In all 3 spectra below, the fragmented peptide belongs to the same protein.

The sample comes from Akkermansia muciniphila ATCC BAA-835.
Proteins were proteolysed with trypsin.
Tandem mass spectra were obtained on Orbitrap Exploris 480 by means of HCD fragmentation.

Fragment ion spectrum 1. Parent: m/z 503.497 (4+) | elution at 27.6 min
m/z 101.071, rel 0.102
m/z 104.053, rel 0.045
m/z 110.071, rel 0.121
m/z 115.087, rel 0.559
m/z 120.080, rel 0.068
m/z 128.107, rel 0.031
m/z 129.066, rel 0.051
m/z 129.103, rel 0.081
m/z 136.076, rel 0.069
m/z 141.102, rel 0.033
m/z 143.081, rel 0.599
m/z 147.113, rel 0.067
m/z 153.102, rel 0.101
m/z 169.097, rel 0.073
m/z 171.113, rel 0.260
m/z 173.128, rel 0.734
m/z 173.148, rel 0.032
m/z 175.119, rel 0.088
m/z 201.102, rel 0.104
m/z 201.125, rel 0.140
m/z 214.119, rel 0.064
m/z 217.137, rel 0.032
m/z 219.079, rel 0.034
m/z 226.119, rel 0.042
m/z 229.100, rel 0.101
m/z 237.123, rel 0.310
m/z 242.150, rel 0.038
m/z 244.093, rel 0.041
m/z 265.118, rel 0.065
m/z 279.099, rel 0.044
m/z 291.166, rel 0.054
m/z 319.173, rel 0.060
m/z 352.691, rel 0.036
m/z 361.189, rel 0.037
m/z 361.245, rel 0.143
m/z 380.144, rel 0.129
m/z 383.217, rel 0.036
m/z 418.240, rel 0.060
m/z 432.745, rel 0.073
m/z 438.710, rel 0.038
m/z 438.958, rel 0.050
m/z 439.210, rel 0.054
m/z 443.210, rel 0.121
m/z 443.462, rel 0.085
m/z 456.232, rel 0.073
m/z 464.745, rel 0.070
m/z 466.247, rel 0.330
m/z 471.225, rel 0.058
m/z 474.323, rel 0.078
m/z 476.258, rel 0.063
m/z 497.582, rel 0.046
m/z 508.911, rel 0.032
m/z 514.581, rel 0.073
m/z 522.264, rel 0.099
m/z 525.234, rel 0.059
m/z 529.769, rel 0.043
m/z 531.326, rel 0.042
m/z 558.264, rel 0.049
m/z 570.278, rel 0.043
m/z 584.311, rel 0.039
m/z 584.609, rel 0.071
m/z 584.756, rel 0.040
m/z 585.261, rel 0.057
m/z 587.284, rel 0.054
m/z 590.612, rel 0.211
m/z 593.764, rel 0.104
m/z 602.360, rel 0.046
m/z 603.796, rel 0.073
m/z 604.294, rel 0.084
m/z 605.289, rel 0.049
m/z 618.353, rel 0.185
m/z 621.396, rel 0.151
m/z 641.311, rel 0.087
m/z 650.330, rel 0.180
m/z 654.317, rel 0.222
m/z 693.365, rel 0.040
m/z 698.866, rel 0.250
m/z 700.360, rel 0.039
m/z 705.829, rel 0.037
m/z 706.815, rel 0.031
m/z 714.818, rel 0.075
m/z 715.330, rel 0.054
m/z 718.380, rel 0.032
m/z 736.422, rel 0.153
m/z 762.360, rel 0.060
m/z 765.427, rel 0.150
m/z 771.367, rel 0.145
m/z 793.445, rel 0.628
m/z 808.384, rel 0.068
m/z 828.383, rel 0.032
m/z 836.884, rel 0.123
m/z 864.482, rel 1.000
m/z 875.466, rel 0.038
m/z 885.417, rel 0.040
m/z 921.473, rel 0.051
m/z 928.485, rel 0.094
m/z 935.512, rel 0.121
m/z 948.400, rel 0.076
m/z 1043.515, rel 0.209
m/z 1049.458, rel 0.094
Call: LGAPMIELHTGCFANHSGR - 99%
Peak identities: 104.053 [immonium M] | 110.071 [immonium H] | 120.080 [immonium F] | 153.102 [b2-H2O] | 171.113 [b2] | 175.119 [y1] | 242.150 [b3] | 319.173 [y3] | 439.210 [y4-NH3] | 443.210 [y16^4] | 443.462 [y16^4 M+1] | 456.232 [y4] | 514.581 [y14^3] | 525.234 [y10^2] | 558.264 [y15^3] | 570.278 [y5] | 584.756 [y11-H2O^2] | 585.261 [y11-H2O^2 M+1] | 590.612 [y16^3] | 593.764 [y11^2] | 641.311 [y6] | 705.829 [y13-H2O^2] | 714.818 [y13^2] | 762.360 [y14-H2O^2] | 771.367 [y14^2] | 828.383 [y15-NH3^2] | 836.884 [y15^2] | 885.417 [y16^2] | 948.400 [y9] | 1049.458 [y10]
Another precursor seems to contribute: AAAGDFITLK, 2+, precursor 503.78. Ions: 143.081 [b2] | 147.113 [y1] | 214.119 [b3] | 361.245 [y3] | 621.396 [y5] | 736.422 [y6] | 793.445 [y7] | 864.482 [y8]

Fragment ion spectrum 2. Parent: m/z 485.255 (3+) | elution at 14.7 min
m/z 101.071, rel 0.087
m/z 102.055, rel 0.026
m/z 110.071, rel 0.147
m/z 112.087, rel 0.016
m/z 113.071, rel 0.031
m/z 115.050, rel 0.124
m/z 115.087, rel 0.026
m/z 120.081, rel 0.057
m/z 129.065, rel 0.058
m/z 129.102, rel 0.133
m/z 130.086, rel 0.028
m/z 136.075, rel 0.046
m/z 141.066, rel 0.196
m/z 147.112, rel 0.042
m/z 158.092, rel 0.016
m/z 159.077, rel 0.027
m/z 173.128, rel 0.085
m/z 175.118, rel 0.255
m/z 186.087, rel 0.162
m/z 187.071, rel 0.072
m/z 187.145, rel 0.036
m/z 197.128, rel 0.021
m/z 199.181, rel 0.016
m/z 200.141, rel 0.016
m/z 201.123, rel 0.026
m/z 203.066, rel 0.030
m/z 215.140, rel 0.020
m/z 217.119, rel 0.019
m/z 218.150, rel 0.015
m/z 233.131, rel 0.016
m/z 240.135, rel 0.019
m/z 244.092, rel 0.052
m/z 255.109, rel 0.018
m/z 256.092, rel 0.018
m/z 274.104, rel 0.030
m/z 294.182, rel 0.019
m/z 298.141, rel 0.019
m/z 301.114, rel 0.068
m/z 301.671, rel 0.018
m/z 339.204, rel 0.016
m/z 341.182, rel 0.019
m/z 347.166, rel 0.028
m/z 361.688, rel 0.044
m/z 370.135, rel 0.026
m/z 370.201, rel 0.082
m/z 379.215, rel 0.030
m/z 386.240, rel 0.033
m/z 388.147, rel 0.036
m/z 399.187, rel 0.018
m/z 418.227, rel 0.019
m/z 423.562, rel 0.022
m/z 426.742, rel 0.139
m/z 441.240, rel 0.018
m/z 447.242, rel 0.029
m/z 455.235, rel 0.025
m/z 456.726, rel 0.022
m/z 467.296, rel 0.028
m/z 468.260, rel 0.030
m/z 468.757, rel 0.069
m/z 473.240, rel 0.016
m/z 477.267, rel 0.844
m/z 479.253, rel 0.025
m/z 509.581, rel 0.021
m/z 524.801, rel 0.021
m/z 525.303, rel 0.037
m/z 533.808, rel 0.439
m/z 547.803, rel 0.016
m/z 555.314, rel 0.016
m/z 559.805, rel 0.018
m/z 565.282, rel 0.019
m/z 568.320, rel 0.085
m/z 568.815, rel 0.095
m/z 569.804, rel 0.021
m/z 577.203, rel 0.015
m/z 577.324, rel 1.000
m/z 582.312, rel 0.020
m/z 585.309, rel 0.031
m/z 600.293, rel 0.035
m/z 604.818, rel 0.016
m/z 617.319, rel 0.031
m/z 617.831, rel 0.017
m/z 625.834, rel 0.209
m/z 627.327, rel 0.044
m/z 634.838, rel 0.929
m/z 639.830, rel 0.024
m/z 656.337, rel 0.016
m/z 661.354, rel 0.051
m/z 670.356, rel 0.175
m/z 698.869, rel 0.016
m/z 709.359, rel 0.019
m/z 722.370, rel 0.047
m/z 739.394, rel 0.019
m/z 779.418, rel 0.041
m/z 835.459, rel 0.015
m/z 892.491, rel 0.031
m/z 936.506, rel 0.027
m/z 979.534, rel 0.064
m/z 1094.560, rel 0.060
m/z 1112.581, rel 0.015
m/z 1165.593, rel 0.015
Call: GGADSITLHVRGDR - 99%
Peak identities: 101.071 [int. GA-CO] | 110.071 [immonium H] | 112.087 [immonium R-NH3] | 115.050 [b2] | 129.065 [int. GA] | 158.092 [a3] | 159.077 [int. AD-CO] | 173.128 [int. SI-CO] | 175.118 [y1] | 186.087 [b3] | 187.071 [int. AD] | 187.145 [int. IT-CO] | 197.128 [int. IT-H2O] | 201.123 [int. SI] | 203.066 [int. DS] | 215.140 [int. IT] | 244.092 [int. GAD] | 256.092 [int. ADS-H2O] | 274.104 [int. ADS] | 301.114 [b4] | 301.671 [y5^2] | 347.166 [y3] | 361.688 [y6-NH3^2] | 370.135 [b5-H2O] | 370.201 [y6^2] | 388.147 [b5] | 418.227 [y7-NH3^2] | 423.562 [y11^3] | 426.742 [y7^2] | 447.242 [y12^3] | 468.260 [y8-H2O^2] | 468.757 [y8-NH3^2] | 477.267 [y8^2] | 479.253 [p-H2O^3] | 524.801 [y9-H2O^2] | 533.808 [y9^2] | 568.320 [y10-H2O^2] | 568.815 [y10-NH3^2] | 577.324 [y10^2] | 585.309 [y5-NH3] | 625.834 [y11-H2O^2] | 634.838 [y11^2] | 661.354 [y12-H2O^2] | 670.356 [y12^2] | 698.869 [y13^2] | 722.370 [y6-NH3] | 739.394 [y6] | 835.459 [y7-NH3] | 936.506 [y8-NH3]

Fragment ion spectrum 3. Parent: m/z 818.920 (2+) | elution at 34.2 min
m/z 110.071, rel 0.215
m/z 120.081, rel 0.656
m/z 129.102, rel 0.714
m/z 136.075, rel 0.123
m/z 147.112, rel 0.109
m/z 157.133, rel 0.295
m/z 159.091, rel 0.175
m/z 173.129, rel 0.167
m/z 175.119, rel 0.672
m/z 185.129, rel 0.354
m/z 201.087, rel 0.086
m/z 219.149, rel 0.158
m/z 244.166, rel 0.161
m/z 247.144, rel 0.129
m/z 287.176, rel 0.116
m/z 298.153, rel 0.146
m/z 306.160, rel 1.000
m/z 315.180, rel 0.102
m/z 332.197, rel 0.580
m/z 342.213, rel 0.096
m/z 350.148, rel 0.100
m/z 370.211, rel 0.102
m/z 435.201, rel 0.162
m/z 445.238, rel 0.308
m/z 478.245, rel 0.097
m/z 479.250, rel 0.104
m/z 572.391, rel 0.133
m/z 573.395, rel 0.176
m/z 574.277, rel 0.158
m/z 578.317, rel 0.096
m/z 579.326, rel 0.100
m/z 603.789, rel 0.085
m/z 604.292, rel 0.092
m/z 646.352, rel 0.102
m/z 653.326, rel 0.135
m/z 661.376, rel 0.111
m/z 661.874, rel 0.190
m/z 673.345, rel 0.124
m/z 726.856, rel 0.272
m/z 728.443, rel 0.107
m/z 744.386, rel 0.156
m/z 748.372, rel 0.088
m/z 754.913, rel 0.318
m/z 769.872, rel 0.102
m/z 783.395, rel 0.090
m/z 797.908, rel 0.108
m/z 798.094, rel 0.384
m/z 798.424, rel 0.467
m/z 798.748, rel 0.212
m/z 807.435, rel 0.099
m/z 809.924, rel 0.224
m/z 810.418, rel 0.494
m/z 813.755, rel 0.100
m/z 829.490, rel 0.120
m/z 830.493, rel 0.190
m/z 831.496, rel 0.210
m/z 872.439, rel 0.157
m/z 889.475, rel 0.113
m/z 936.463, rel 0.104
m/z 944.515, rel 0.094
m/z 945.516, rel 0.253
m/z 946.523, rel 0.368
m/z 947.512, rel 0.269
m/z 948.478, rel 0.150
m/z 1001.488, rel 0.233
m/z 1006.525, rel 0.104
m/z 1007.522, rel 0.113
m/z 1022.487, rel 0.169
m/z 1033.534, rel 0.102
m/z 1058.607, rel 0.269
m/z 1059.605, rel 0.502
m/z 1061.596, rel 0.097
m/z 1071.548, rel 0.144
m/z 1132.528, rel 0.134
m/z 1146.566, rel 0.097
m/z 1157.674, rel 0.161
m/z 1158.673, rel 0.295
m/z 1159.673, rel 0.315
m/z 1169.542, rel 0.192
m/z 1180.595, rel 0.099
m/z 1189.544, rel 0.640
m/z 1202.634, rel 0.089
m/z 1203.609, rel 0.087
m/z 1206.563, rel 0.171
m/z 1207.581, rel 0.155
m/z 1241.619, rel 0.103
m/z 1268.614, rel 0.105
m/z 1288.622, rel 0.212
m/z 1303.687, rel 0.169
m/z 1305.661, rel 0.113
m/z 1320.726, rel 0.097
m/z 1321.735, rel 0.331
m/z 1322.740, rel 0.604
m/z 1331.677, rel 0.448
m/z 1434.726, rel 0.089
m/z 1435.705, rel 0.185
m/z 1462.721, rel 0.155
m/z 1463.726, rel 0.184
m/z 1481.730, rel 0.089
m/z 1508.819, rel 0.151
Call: ALFVGMEQAVREMR - 99%
Peak identities: 120.081 [immonium F] | 157.133 [a2] | 175.119 [y1] | 185.129 [b2] | 219.149 [int. FV-CO] | 247.144 [int. FV] | 306.160 [y2] | 332.197 [b3] | 435.201 [y3] | 445.238 [y7^2] | 574.277 [y4-NH3] | 603.789 [y10^2] | 604.292 [y10^2 M+1] | 653.326 [y11^2] | 673.345 [y5-NH3] | 726.856 [y12^2] | 744.386 [y6-NH3] | 748.372 [b7] | 783.395 [y13^2] | 872.439 [y7-NH3] | 889.475 [y7] | 1001.488 [y8-NH3] | 1132.528 [y9-NH3] | 1189.544 [y10-NH3] | 1202.634 [b11] | 1206.563 [y10] | 1288.622 [y11-NH3] | 1303.687 [a12] | 1331.677 [b12] | 1434.726 [a13] | 1462.721 [b13] | 1463.726 [b13 M+1]
Another precursor seems to contribute: KWYVIDAADKVLGR, 2+, precursor 817.46. Ions: 315.180 [b2] | 478.245 [b3] | 572.391 [y5] | 829.490 [y8] | 944.515 [y9]

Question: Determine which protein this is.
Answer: Pyridoxine 5'-phosphate synthase (pdxJ, B2URE7).

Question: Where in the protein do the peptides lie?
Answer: GGADSITLHVRGDR (41-54), LGAPMIELHTGCFANHSGR (151-169), ALFVGMEQAVREMR (226-239).

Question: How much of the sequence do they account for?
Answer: Coverage = 47/246 residues = 19%.